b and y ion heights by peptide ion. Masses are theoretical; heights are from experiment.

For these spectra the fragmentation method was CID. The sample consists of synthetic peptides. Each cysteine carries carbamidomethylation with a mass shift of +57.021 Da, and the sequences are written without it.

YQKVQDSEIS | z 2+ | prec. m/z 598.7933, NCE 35
• 219.134 : 7 <y2+>
• 292.129 : 21 <b2+>
• 348.177 : 1 <y3+>
• 420.224 : 9 <b3+>
• 425.209 : 2 <b7++>
• 435.209 : 2 <y4+>
• 489.730 : 26 <b8++>
• 517.262 : 1 <y9++>
• 519.293 : 10 <b4+>
• 546.272 : 100 <b9++>
• 550.235 : 5 <y5+>
• 647.351 : 15 <b5+>
• 678.294 : 7 <y6+>
• 762.378 : 9 <b6+>
• 777.362 : 7 <y7+>
• 849.410 : 5 <b7+>
• 905.457 : 28 <y8+>
• 978.453 : 34 <b8+>
• 1091.537 : 1 <b9+>

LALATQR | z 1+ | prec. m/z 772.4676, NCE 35
• 298.213 : 79 <b3+>
• 303.178 : 53 <y2+>
• 369.250 : 89 <b4+>
• 404.225 : 34 <y3+>
• 470.297 : 79 <b5+>
• 475.262 : 57 <y4+>
• 588.346 : 89 <y5+>
• 598.356 : 100 <b6+>
• 659.383 : 74 <y6+>

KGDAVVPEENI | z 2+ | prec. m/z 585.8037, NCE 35
• 246.145 : 3 <y2+>
• 375.187 : 1 <y3+>
• 471.256 : 18 <b5+>
• 520.256 : 9 <b10++>
• 570.325 : 100 <b6+>
• 601.283 : 84 <y5+>
• 700.351 : 12 <y6+>
• 796.420 : 3 <b8+>
• 925.463 : 8 <b9+>
• 1039.505 : 4 <b10+>

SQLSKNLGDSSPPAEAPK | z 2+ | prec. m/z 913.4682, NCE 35
• 315.203 : 13 <y3+>
• 329.182 : 6 <b3+>
• 416.214 : 7 <b4+>
• 444.245 : 5 <y4+>
• 515.282 : 3 <y5+>
• 528.254 : 3 <y11++>
• 544.309 : 4 <b5+>
• 607.804 : 3 <b12++>
• 612.335 : 10 <y6+>
• 641.817 : 8 <y13++>
• 658.352 : 14 <b6+>
• 691.849 : 9 <b14++>
• 705.865 : 17 <y14++>
• 709.388 : 100 <y7+>
• 749.381 : 28 <y15++>
• 756.370 : 2 <b15++>
• 771.436 : 32 <b7+>
• 796.420 : 24 <y8+>
• 805.923 : 30 <y16++>
• 828.457 : 6 <b8+>
• 840.415 : 2 <b17++>
• 869.952 : 4 <y17++>
• 883.452 : 100 <y9+>
• 943.484 : 54 <b9+>
• 998.479 : 19 <y10+>
• 1030.516 : 6 <b10+>
• 1055.500 : 95 <y11+>
• 1117.548 : 38 <b11+>
• 1168.584 : 38 <y12+>
• 1214.601 : 4 <b12+>
• 1282.627 : 82 <y13+>
• 1382.691 : 4 <b14+>
• 1410.722 : 11 <y14+>
• 1497.754 : 10 <y15+>
• 1511.734 : 25 <b15+>
• 1582.771 : 40 <b16+>
• 1610.838 : 4 <y16+>

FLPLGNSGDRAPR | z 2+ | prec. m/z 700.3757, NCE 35
• 261.160 : 4 <b2+>
• 272.172 : 7 <y2+>
• 343.209 : 15 <y3+>
• 358.213 : 2 <b3+>
• 379.699 : 1 <y7++>
• 436.720 : 1 <y8++>
• 465.231 : 6 <y9++>
• 471.297 : 1 <b4+>
• 499.310 : 63 <y4+>
• 521.773 : 1 <y10++>
• 528.318 : 2 <b5+>
• 529.275 : 1 <b10++>
• 570.299 : 100 <y11++>
• 613.320 : 1 <b12++>
• 614.337 : 2 <y5+>
• 626.841 : 5 <y12++>
• 642.361 : 12 <b6+>
• 671.358 : 3 <y6+>
• 758.390 : 2 <y7+>
• 872.433 : 1 <y8+>
• 901.441 : 15 <b9+>
• 929.455 : 3 <y9+>
• 1042.539 : 1 <y10+>
• 1057.542 : 6 <b10+>
• 1128.580 : 5 <b11+>
• 1139.592 : 6 <y11+>
• 1225.632 : 4 <b12+>

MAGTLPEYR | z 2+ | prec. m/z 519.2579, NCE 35
• 175.119 : 6 <y1+>
• 203.085 : 11 <b2+>
• 260.106 : 3 <b3+>
• 338.182 : 7 <y2+>
• 339.184 : 1 <y5++>
• 361.154 : 11 <b4+>
• 418.219 : 2 <y7++>
• 453.738 : 3 <y8++>
• 474.238 : 33 <b5+>
• 564.278 : 100 <y4+>
• 677.362 : 32 <y5+>
• 700.333 : 3 <b7+>
• 778.409 : 6 <y6+>
• 835.431 : 50 <y7+>
• 906.468 : 11 <y8+>

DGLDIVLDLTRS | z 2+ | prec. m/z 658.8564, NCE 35
• 262.151 : 3 <y2+>
• 363.199 : 6 <y3+>
• 401.167 : 6 <b4+>
• 476.283 : 3 <y4+>
• 514.251 : 12 <b5+>
• 591.310 : 22 <y5+>
• 606.335 : 100 <b11++>
• 613.319 : 19 <b6+>
• 704.394 : 16 <y6+>
• 726.403 : 9 <b7+>
• 803.462 : 19 <y7+>
• 841.430 : 3 <b8+>
• 916.546 : 3 <y8+>
• 954.514 : 9 <b9+>
• 1031.573 : 6 <y9+>
• 1055.562 : 9 <b10+>